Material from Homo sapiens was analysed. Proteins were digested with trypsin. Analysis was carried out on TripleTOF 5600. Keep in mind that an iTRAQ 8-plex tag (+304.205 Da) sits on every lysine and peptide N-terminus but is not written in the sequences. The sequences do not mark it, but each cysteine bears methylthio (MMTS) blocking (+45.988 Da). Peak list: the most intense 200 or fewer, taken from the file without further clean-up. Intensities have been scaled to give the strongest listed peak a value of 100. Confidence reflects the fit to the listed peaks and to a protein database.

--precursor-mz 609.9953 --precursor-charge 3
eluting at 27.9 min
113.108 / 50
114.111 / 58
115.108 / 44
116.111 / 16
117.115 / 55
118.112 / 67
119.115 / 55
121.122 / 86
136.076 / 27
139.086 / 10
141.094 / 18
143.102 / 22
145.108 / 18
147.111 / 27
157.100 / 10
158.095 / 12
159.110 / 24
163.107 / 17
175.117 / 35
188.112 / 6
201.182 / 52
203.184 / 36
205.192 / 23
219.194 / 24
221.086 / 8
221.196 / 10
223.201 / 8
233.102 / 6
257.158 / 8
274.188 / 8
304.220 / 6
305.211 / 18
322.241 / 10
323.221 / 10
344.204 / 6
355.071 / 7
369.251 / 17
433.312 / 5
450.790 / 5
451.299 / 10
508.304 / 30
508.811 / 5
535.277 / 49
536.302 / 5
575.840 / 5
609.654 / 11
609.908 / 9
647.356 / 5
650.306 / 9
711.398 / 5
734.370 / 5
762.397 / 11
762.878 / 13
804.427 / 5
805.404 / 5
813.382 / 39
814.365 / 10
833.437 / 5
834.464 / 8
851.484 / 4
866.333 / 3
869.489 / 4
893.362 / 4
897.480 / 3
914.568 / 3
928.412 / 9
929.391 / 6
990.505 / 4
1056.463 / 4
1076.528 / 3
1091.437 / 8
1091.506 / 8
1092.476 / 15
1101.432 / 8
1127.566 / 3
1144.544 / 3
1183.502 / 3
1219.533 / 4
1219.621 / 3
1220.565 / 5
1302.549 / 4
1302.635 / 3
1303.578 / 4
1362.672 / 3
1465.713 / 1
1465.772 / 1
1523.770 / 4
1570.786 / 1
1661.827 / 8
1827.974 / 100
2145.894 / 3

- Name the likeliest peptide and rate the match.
  KYDYDSSSVR
Confidence: 0.99

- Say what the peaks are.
  reporter ion 113.108 | reporter ion 114.111 | reporter ion 115.108 | reporter ion 116.111 | reporter ion 117.115 | reporter ion 118.112 | reporter ion 119.115 | reporter ion 121.122 | imm Y 136.076 | y1-NH3+ 158.095 | y1+ 175.117 | y2-NH3+ 257.158 | y2+ 274.188 | tag ion 305.211 | b2++ 450.790 | b3++ 508.304 | y5+ 535.277 | b5++ 647.356 | y6+ 650.306 | b7++ 734.370 | y7+ 813.382 | y8+ 928.412 | parent+ 1827.974

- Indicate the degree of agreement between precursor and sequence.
  Calculated m/z: 609.9947; error: +0.9 ppm.

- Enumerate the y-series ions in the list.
  y1, y2, y5, y6, y7 and y8.